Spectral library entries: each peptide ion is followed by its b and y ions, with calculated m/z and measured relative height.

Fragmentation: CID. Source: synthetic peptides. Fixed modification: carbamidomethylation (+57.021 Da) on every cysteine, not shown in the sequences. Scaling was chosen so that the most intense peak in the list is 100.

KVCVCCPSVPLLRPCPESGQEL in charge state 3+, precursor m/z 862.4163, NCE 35
mass:261.145 h:1 label:y2; mass:388.201 h:2 label:b3; mass:389.203 h:2 label:y3; mass:446.225 h:1 label:y4; mass:487.270 h:9 label:b4; mass:533.257 h:11 label:y5; mass:545.746 h:6 label:b9++; mass:586.772 h:8 label:y10++; mass:594.272 h:2 label:b10++; mass:643.314 h:3 label:y11++;
mass:647.300 h:1 label:b5; mass:699.856 h:3 label:y12++; mass:707.356 h:10 label:b12++; mass:748.382 h:46 label:y13++; mass:759.352 h:14 label:y7; mass:785.407 h:100 label:b13++; mass:797.917 h:33 label:y14++; mass:807.331 h:10 label:b6; mass:841.433 h:21 label:y15++; mass:913.948 h:35 label:b15++;
mass:962.475 h:4 label:b16++; mass:969.974 h:3 label:y17++; mass:991.416 h:5 label:b8; mass:1016.435 h:32 label:y9; mass:1026.996 h:20 label:b17++; mass:1049.990 h:4 label:y18++; mass:1070.512 h:12 label:b18++; mass:1090.484 h:25 label:b9; mass:1099.524 h:8 label:y19++; mass:1163.052 h:43 label:b20++;
mass:1172.536 h:10 label:y10; mass:1227.573 h:12 label:b21++; mass:1229.073 h:3 label:y21++; mass:1285.620 h:4 label:y11; mass:1413.705 h:2 label:b12; mass:1495.757 h:7 label:y13

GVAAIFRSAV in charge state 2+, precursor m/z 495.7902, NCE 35
mass:157.097 h:3 label:b2; mass:189.123 h:2 label:y2; mass:228.134 h:9 label:b3; mass:276.155 h:6 label:y3; mass:299.171 h:20 label:b4; mass:346.708 h:2 label:y6++; mass:358.216 h:1 label:b7++; mass:382.227 h:6 label:y7++; mass:401.732 h:6 label:b8++; mass:412.255 h:50 label:b5;
mass:417.745 h:37 label:y8++; mass:432.257 h:15 label:y4; mass:437.251 h:100 label:b9++; mass:467.279 h:23 label:y9++; mass:559.324 h:16 label:b6; mass:579.325 h:70 label:y5; mass:692.409 h:32 label:y6; mass:715.425 h:21 label:b7; mass:763.446 h:19 label:y7; mass:802.457 h:9 label:b8;
mass:834.483 h:12 label:y8; mass:873.494 h:36 label:b9

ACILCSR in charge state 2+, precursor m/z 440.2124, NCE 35
mass:175.119 h:6 label:y1; mass:232.075 h:48 label:b2; mass:262.151 h:7 label:y2; mass:324.679 h:2 label:y5++; mass:345.159 h:34 label:b3; mass:404.694 h:18 label:y6++; mass:422.182 h:44 label:y3; mass:458.243 h:9 label:b4; mass:535.266 h:82 label:y4; mass:618.274 h:5 label:b5;
mass:648.350 h:100 label:y5; mass:705.306 h:8 label:b6

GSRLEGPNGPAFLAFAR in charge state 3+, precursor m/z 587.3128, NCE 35
mass:246.156 h:5 label:y2; mass:301.162 h:1 label:b3; mass:349.185 h:1 label:b7++; mass:362.711 h:5 label:y6++; mass:393.224 h:30 label:y3; mass:406.206 h:3 label:b8++; mass:414.246 h:2 label:b4; mass:434.717 h:12 label:b9++; mass:446.756 h:100 label:y8++; mass:464.262 h:65 label:y4;
mass:475.266 h:13 label:y9++; mass:483.244 h:4 label:b10++; mass:518.762 h:16 label:b11++; mass:532.288 h:2 label:y10++; mass:543.289 h:13 label:b5; mass:577.346 h:45 label:y5; mass:580.814 h:6 label:y11++; mass:592.296 h:2 label:b12++; mass:600.310 h:9 label:b6; mass:609.325 h:8 label:y12++;
mass:648.838 h:24 label:b13++; mass:673.846 h:2 label:y13++; mass:684.357 h:22 label:b14++; mass:724.414 h:39 label:y6; mass:730.388 h:2 label:y14++; mass:757.891 h:6 label:b15++; mass:793.410 h:6 label:b16++; mass:795.451 h:8 label:y7; mass:811.406 h:10 label:b8; mass:851.955 h:12 label:y16++;
mass:868.427 h:17 label:b9; mass:892.504 h:18 label:y8; mass:949.525 h:4 label:y9; mass:1036.517 h:2 label:b11; mass:1063.568 h:1 label:y10

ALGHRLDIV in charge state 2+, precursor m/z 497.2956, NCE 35
mass:185.128 h:4 label:b2; mass:231.170 h:5 label:y2; mass:376.724 h:7 label:y6++; mass:379.209 h:3 label:b4; mass:382.214 h:63 label:b7++; mass:405.235 h:46 label:y7++; mass:438.756 h:100 label:b8++; mass:461.777 h:10 label:y8++; mass:535.310 h:4 label:b5; mass:615.382 h:7 label:y5;
mass:648.394 h:4 label:b6; mass:752.441 h:3 label:y6; mass:763.421 h:16 label:b7; mass:809.463 h:24 label:y7; mass:876.505 h:7 label:b8

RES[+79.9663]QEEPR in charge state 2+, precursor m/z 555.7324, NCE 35
mass:175.119 h:9 label:y1; mass:272.172 h:100 label:y2; mass:286.151 h:19 label:b2; mass:355.629 h:23 label:b5++; mass:401.214 h:17 label:y3; mass:420.150 h:6 label:b6++; mass:453.149 h:3 label:b3; mass:468.677 h:6 label:b7++; mass:477.682 h:53 label:y7++; mass:530.257 h:12 label:y4;
mass:581.208 h:3 label:b4; mass:658.315 h:20 label:y5; mass:710.250 h:12 label:b5; mass:825.314 h:16 label:y6; mass:839.293 h:82 label:b6; mass:936.346 h:4 label:b7; mass:954.356 h:1 label:y7

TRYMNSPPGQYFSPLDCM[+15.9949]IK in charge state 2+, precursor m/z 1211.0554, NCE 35
mass:567.263 h:50 label:y4; mass:666.303 h:10 label:b5; mass:753.335 h:50 label:b6; mass:892.427 h:40 label:y7; mass:979.459 h:30 label:y8; mass:1004.462 h:10 label:b9; mass:1007.943 h:10 label:b17++; mass:1126.527 h:20 label:y9; mass:1132.520 h:40 label:b10; mass:1138.003 h:30 label:b19++;
mass:1289.590 h:20 label:y10; mass:1295.584 h:20 label:b11; mass:1442.652 h:50 label:b12; mass:1529.684 h:50 label:b13; mass:1668.776 h:30 label:y14; mass:1739.821 h:30 label:b15; mass:1854.848 h:100 label:b16

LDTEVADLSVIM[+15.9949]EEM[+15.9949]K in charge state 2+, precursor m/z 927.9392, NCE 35
mass:294.148 h:2 label:y2; mass:330.166 h:3 label:b3; mass:423.191 h:5 label:y3; mass:459.209 h:3 label:b4; mass:552.233 h:17 label:y4; mass:558.277 h:12 label:b5; mass:613.786 h:1 label:y10++; mass:629.314 h:13 label:b6; mass:699.269 h:62 label:y5; mass:744.341 h:21 label:b7;
mass:812.353 h:88 label:y6; mass:813.884 h:30 label:y14++; mass:857.425 h:47 label:b8; mass:911.421 h:47 label:y7; mass:944.457 h:10 label:b9; mass:998.453 h:100 label:y8; mass:1043.526 h:12 label:b10; mass:1111.537 h:31 label:y9; mass:1156.610 h:16 label:b11; mass:1226.564 h:46 label:y10;
mass:1297.601 h:61 label:y11; mass:1303.645 h:11 label:b12; mass:1396.670 h:14 label:y12; mass:1432.688 h:7 label:b13; mass:1525.712 h:2 label:y13; mass:1561.730 h:3 label:b14; mass:1708.766 h:5 label:b15

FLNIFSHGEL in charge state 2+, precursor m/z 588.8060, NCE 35
mass:261.145 h:26 label:y2; mass:318.166 h:1 label:y3; mass:375.203 h:31 label:b3; mass:401.708 h:4 label:y7++; mass:430.227 h:4 label:b7++; mass:455.225 h:12 label:y4; mass:458.737 h:11 label:b8++; mass:488.287 h:21 label:b4; mass:515.272 h:6 label:y9++; mass:523.259 h:76 label:b9++;
mass:542.257 h:29 label:y5; mass:635.355 h:11 label:b5; mass:689.325 h:66 label:y6; mass:722.387 h:5 label:b6; mass:802.409 h:27 label:y7; mass:859.446 h:4 label:b7; mass:916.468 h:100 label:b8; mass:1029.536 h:4 label:y9; mass:1045.510 h:34 label:b9